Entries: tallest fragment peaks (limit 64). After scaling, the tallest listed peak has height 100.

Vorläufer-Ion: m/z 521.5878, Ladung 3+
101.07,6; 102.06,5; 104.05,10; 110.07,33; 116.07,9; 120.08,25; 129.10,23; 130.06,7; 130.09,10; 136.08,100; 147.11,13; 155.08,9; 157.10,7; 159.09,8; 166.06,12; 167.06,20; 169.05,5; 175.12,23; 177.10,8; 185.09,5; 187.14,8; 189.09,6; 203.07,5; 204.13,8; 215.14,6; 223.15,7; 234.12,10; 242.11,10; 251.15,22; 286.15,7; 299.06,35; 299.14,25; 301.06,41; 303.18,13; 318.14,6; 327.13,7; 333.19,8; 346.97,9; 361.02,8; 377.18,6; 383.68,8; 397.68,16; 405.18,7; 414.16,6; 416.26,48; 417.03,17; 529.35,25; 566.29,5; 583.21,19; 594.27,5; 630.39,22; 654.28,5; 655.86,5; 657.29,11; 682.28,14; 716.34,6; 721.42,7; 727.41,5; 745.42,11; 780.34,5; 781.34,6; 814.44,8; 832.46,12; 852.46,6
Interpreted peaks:
m/z 101.07: imm(Q)
m/z 136.08: imm(Y)
m/z 175.12: y1
m/z 242.11: internal SPG
m/z 286.15: y2-17
m/z 299.14: a2
m/z 303.18: y2
m/z 318.14: internal PGY
m/z 327.13: b2
m/z 405.18: internal YSPG
m/z 414.16: b3
m/z 416.26: y3
m/z 529.35: y4
m/z 566.29: y10-18(2+)
m/z 630.39: y5
m/z 727.41: y6-18
m/z 745.42: y6
m/z 814.44: y7-18
m/z 832.46: y7
Proposed sequence: YYSPGYSDTLLQR 99%
Chemical formula: C71H103N17O23
Monoisotopic mass: 1561.7413 Da
Precursor mass error: +0.2 ppm
Explained intensity: 40%
Source protein: Sperm-associated antigen 6 (SPAG6, O75602)
Residues: 488-500
Residues whose order the peaks leave open: P4-Y6

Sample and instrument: The biological source of the sample is Homo sapiens. Conditions of this sample: material: ejaculated spermatozoa. Proteins were proteolysed with trypsin. Fragmentation was carried out by HCD.